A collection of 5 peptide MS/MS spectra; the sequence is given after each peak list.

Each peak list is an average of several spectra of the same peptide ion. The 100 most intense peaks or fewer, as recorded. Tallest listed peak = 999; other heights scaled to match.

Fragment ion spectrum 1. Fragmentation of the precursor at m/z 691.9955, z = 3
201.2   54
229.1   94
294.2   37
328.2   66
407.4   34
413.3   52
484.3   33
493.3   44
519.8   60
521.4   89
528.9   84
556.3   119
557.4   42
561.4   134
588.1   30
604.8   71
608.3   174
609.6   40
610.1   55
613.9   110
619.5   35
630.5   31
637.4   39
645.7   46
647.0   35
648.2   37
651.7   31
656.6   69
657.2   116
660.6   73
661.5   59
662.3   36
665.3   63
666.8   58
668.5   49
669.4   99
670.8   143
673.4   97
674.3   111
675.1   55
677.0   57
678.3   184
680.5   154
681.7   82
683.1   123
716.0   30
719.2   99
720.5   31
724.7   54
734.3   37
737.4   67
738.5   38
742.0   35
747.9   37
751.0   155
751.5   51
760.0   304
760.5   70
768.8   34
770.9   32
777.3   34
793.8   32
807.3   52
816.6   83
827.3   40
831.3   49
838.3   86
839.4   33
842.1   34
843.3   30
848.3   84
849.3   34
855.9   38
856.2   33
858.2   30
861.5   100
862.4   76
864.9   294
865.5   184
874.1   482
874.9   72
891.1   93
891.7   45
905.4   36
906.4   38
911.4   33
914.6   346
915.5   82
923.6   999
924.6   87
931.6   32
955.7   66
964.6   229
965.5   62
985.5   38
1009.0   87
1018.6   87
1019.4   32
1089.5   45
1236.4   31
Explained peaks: 923.6: y16++ | 874.1: y15++ | 914.6: y16-H2O++ | 760.0: y13++ | 864.9: y15-H2O++ | 964.6: b17++ | 678.3: y12++ | 608.3: y5 | 751.0: y13-H2O++ | 556.3: b5 | 613.9: y11++ | 669.4: b12++ or y12-H2O++ | 229.1: b2 | 891.1: b16++ | 521.4: y4 | 1018.6: b9 | 838.3: y7 | 528.9: y9++ | 848.3: b7 | 816.6: y14++ | 737.4: y6 | 328.2: b3 | 201.2: a2 | 1089.5: b10 | 557.4: b5 iso1 | 738.5: y6 iso1 | 985.5: y8 | 294.2: y2 | 905.4: b8 | 777.3: b14++ | 849.3: b7 iso1 | 839.4: y7 iso1 | 1019.4: b9 iso1
Sequence: DLVDLYEGLAM[Oxidation]TESNLM[Oxidation]K (99%)
Mods: oxidation on M11 and oxidation on M17 | Molecular formula: C88H144N20O33S2

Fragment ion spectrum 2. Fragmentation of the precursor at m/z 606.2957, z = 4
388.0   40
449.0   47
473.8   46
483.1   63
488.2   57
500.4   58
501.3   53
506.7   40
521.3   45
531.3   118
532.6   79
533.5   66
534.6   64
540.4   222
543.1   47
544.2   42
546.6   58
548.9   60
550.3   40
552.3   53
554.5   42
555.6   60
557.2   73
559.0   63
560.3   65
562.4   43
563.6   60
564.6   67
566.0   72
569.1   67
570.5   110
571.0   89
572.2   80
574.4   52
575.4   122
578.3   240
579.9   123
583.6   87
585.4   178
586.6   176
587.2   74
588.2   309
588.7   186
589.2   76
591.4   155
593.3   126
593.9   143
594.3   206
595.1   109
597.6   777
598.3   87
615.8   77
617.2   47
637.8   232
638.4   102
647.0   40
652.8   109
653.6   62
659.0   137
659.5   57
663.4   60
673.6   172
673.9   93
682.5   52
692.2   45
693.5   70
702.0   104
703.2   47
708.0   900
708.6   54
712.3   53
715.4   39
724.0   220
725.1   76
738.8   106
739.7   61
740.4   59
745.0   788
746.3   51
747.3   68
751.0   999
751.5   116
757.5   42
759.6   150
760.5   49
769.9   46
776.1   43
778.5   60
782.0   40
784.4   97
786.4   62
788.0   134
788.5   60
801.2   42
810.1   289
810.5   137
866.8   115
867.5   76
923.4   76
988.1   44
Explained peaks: 751.0: y19+++ | 708.0: y18+++ | 810.1: y14++ | 578.3: b5 | 637.8: y10++ | 724.0: y12++ | 673.6: y11++ | 759.6: y13++ | 659.0: y17+++ | 866.8: y15++
Sequence: ATEFELLTATAFQC[Carbamidomethyl]FHHSGVR (99%)
Mods: carbamidomethylation on C14 | Molecular formula: C108H160N30O32S

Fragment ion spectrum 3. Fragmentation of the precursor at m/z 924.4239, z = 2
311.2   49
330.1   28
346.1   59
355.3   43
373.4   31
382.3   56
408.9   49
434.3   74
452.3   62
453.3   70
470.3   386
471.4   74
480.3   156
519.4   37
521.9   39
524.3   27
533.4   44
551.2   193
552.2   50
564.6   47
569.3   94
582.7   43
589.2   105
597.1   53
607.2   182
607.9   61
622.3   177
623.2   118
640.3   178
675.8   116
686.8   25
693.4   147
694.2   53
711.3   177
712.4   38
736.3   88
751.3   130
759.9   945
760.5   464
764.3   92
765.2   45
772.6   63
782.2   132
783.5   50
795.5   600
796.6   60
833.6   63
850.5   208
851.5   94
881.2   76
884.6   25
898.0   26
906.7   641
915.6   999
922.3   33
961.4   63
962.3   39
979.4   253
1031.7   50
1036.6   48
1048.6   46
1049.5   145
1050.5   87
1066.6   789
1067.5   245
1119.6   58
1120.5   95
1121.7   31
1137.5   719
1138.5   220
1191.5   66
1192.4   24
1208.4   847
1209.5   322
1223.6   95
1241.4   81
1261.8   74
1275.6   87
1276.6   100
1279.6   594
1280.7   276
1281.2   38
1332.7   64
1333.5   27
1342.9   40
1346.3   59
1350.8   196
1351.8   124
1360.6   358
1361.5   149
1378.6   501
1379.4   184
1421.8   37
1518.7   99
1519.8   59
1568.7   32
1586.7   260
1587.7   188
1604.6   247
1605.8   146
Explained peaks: 915.6: precursor-H2O++ | 759.9: y15++ | 1208.4: y11 | 1066.6: y9 | 1137.5: y10 | 795.5: y16++ | 1279.6: y12 | 1378.6: b14 | 470.3: y4 | 1360.6: b14-H2O | 1209.5: y11 iso1 | 1280.7: y12 iso1 | 1586.7: b16-H2O | 979.4: y8 | 1604.6: b16 | 1067.5: y9 iso1 | 1138.5: y10 iso1 | 850.5: y7 | 1350.8: y13 | 551.2: b6-H2O | 1379.4: b14 iso1 | 607.2: y5 | 640.3: b7 | 622.3: b7-H2O | 711.3: b8 | 480.3: b5-H2O | 1361.5: b14-H2O iso1 | 693.4: b8-H2O | 1049.5: y9-NH3 | 782.2: b9 | 1351.8: y13 iso1 | 675.8: y13++ | 589.2: y5-H2O | 1518.7: y15 | 1223.6: b13-H2O | 1120.5: y10-NH3 | 569.3: b6 | 851.5: y7 iso1 | 764.3: b9-H2O | 736.3: y6 | 1050.5: y9-NH3 iso1 | 1241.4: b13 | 471.4: y4 iso1 | 453.3: y4-NH3 | 1191.5: y11-NH3 | 1332.7: y13-H2O | 961.4: y8-H2O | 452.3: y4-H2O | 1519.8: y15 iso1 | 1119.6: y10-H2O | 552.2: b6-H2O iso1 | 1048.6: y9-H2O | 765.2: b9-H2O iso1 | 355.3: y3-H2O | 962.3: y8-H2O iso1 | 712.4: b8 iso1 | 1421.8: y14 | 373.4: y3 | 1121.7: y10-NH3 iso1 | 330.1: b3 | 1333.5: y13-H2O iso1 | 1192.4: y11-NH3 iso1
Sequence: EEAPAAAAASENEHPEPK (99%)
Mods: none | Molecular formula: C77H118N22O31

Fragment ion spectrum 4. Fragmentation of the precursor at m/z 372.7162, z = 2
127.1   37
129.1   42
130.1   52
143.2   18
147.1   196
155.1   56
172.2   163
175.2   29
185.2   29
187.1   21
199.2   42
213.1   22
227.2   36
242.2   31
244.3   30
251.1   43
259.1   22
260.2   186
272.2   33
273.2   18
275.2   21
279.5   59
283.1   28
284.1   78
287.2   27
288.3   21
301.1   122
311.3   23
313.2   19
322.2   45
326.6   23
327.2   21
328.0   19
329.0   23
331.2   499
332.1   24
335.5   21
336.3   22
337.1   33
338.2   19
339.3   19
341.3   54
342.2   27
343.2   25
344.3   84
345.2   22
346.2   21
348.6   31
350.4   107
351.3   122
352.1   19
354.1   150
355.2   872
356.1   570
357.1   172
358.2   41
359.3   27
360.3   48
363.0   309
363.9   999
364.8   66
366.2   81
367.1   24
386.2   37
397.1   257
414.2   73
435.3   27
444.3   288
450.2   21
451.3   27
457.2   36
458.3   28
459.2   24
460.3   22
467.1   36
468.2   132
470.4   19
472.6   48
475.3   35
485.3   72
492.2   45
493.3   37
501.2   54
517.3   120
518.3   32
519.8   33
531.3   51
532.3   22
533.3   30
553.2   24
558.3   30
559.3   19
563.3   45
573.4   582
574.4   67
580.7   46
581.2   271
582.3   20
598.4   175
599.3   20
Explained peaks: 363.9: precursor-H2O++ | 573.4: y5 | 331.2: y3 | 444.3: y4 | 581.2: b6-NH3 | 397.1: b4-NH3 | 147.1: y1 | 260.2: y2 | 598.4: b6 | 172.2: b2 | 468.2: b5-NH3 | 301.1: b3 | 344.3: y6++ | 284.1: b3-NH3 | 414.2: b4 | 485.3: b5 | 574.4: y5 iso1 | 155.1: b2-NH3 | 283.1: b3-H2O | 582.3: b6-NH3 iso1 | 599.3: b6 iso1
Sequence: GNEIALK (99%)
Mods: none | Molecular formula: C32H57N9O11

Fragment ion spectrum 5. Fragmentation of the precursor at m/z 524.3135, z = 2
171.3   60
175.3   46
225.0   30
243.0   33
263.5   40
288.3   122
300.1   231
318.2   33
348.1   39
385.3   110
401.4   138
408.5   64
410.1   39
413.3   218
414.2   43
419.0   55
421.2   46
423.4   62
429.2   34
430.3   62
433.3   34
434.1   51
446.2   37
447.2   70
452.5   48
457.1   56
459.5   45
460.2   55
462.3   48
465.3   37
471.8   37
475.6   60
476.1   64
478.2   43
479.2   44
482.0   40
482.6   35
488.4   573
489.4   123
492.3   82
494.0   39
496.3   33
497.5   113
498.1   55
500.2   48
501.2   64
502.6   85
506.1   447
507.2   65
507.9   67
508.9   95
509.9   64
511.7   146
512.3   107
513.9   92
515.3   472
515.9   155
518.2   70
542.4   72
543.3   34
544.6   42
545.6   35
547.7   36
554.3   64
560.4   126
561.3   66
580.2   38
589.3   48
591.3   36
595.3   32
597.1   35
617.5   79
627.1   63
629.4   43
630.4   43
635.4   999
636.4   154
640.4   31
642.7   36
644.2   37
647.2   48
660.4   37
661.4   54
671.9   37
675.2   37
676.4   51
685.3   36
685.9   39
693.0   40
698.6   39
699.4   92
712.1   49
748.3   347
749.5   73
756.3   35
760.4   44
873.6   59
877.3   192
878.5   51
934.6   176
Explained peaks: 635.4: y5 | 488.4: y4 | 515.3: precursor-H2O++ | 300.1: b3 | 413.3: b4 | 934.6: y8 | 636.4: y5 iso1 | 401.4: y3 | 560.4: b5 | 489.4: y4 iso1 | 288.3: y2 | 385.3: a4 | 542.4: b5-H2O | 873.6: b8 | 760.4: b7 | 414.2: b4 iso1 | 629.4: b6-H2O | 543.3: b5-H2O iso1
Sequence: IGELFSLLR (99%)
Mods: none | Molecular formula: C49H82N12O13

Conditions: The sample was taken from Schizosaccharomyces pombe. The spectra were recorded with CID fragmentation. Low-resolution MS/MS; allow 0.5 m/z on fragment masses.